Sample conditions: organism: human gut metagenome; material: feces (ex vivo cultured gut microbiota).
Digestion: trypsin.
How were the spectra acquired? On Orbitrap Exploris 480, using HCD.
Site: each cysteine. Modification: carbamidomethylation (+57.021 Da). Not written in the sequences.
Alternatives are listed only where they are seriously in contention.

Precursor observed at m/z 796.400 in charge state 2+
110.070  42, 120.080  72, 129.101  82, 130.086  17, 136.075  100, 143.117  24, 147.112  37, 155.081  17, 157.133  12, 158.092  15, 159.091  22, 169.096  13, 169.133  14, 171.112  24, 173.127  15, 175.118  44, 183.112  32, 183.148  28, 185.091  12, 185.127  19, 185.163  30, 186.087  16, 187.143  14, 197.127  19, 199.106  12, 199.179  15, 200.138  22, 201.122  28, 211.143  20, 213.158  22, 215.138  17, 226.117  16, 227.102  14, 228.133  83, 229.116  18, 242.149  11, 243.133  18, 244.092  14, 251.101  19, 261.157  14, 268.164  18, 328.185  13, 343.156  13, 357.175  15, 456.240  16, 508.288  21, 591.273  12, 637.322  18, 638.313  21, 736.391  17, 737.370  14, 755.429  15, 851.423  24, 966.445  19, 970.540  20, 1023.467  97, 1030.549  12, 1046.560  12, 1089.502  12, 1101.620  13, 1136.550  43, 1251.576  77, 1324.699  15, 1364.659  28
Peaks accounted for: 136.075: imm(Y); 1023.467: y9; 228.133: b3; 1251.576: y11; 175.118: y1; 1136.550: y10; 1364.659: y12; 851.423: y7; 200.138: a3; 508.288: y4; 966.445: y8; 637.322: y5; 736.391: y6; 456.240: b5; 158.092: y1-NH3; 328.185: int(VID)
Plausible peptides: {"GAVIDLGN(+0.98)DVEGYLR": 0.99}
Modified residues: deamidation on N8 | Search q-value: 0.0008 | Measured neutral mass: 1590.785 Da | Residues the ladder does not order: G1-V3, G12-L14